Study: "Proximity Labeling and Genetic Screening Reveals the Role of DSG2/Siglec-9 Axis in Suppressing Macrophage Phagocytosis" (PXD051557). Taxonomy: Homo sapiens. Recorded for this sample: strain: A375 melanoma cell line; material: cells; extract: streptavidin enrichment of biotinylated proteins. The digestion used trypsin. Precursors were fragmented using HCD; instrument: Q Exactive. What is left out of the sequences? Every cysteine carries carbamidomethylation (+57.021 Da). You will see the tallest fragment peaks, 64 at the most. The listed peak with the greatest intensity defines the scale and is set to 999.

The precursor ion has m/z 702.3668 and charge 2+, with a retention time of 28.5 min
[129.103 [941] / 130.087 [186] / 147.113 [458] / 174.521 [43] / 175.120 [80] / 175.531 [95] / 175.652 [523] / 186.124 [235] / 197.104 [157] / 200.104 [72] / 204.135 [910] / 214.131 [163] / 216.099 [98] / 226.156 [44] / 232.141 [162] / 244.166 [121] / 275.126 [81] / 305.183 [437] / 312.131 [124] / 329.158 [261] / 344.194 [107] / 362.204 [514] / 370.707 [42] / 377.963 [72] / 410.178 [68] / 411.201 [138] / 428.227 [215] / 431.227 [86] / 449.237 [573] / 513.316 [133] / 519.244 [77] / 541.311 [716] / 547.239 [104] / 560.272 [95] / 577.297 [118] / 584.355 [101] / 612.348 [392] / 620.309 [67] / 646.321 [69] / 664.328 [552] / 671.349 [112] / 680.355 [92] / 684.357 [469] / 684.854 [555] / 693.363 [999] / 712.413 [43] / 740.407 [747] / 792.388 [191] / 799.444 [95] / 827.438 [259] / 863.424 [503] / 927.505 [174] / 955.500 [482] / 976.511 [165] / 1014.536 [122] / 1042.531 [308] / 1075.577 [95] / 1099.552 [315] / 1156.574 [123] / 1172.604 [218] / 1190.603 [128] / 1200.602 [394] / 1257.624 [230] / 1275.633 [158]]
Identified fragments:
  129.103 y1-H2O
  130.087 y1-NH3
  147.113 y1
  186.124 y2-H2O
  197.104 b2-NH3
  200.104 AQ internal
  204.135 y2
  214.131 b2
  216.099 QS internal
  305.183 y3
  312.131 b3-NH3
  329.158 b3
  344.194 y4-H2O
  362.204 y4
  370.707 b7^2
  411.201 b4-NH3
  428.227 b4
  431.227 y5-H2O
  449.237 y5
  513.316 a5
  541.311 b5
  560.272 y6-NH3
  577.297 y6
  584.355 a6
  612.348 b6
  620.309 b13-H2O^2
  646.321 y7-H2O
  664.328 y7
  693.363 prec-H2O^2
  712.413 a7
  740.407 b7
  792.388 y8
  799.444 a8
  827.438 b8
  863.424 y9
  927.505 a9
  955.500 b9
  976.511 y10
  1014.536 a10
  1042.531 b10
  1075.577 y11
  1099.552 b11
  1172.604 y12-H2O
  1190.603 y12
  1200.602 b12
  1257.624 b13
Peptide: GRDVIAQSQSGTGK (99%)
Theoretical neutral mass: 1402.7165 Da
Error: +1.8 ppm
Intensity explained: 82%
Backbone bonds with an ion: 12 of 13
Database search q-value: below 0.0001
From protein: Eukaryotic initiation factor 4A-III (EIF4A3, P38919)
Location: 75-88